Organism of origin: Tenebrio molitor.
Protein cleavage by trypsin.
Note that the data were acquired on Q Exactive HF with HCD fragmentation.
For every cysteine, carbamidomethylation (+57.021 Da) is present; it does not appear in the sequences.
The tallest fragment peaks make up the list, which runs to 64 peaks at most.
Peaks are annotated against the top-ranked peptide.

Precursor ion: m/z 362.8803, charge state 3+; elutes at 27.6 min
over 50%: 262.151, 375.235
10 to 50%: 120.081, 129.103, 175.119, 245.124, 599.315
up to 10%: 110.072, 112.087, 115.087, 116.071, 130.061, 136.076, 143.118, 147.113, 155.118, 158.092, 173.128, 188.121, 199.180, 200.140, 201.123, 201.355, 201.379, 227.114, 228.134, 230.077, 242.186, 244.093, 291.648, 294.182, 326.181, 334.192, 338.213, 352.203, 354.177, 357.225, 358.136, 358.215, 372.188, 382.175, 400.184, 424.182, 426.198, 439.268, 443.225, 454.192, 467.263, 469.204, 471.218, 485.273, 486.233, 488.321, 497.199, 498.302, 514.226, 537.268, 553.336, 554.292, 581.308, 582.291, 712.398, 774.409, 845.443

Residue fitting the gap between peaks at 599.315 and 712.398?
They sit 113.083 apart, and that matches leucine or isoleucine (L/I) (residue mass 113.084).

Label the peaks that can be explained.
175.119 -> y1; 262.151 -> y2; 375.235 -> y3; 188.121 -> y3^2; 488.321 -> y4; 774.409 -> y7; 845.443 -> y8; 242.186 -> b2; 485.273 -> b5; 599.315 -> b6; 712.398 -> b7; 158.092 -> y1-NH3; 245.124 -> y2-NH3; 357.225 -> y3-H2O; 467.263 -> b5-H2O; 581.308 -> b6-H2O; 582.291 -> b6-NH3; 291.648 -> b6-NH3^2; 173.128 -> int(IS-CO); 200.140 -> int(KA); 201.123 -> int(IS); 228.134 -> int(NI); 230.077 -> int(DN); 244.093 -> int(AGD); 358.136 -> int(AGDN); 372.188 -> int(KAGD); 400.184 -> int(GDNI); 112.087 -> imm. R-NH3

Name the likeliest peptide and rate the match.
- LKAGDNIISR | 0.98

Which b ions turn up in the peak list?
b2, b5, b6 and b7.